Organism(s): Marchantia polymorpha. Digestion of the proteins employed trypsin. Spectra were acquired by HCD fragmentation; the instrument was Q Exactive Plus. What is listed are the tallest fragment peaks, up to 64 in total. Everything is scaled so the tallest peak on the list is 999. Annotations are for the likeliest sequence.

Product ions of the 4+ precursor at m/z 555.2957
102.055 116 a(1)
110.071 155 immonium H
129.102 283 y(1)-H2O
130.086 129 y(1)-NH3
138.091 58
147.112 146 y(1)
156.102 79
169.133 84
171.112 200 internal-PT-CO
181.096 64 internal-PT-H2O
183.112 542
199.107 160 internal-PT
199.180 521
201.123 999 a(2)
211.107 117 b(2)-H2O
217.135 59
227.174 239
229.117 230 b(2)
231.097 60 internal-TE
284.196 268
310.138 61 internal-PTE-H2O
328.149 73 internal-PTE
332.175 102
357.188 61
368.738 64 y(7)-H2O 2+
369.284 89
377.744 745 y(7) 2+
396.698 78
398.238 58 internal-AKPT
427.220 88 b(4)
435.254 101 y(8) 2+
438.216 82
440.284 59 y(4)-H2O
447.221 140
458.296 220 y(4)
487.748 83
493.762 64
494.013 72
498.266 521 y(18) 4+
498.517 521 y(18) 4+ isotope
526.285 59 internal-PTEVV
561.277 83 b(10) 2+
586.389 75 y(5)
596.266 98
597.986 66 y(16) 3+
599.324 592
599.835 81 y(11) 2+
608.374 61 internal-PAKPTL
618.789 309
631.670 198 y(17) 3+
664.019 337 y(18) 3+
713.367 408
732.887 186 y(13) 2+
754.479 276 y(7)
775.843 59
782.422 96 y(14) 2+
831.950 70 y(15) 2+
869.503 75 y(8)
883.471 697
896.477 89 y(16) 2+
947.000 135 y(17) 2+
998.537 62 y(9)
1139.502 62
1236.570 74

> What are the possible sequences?
EVPTEVVHETVEDPAKPTLK
Assignment confidence: 99%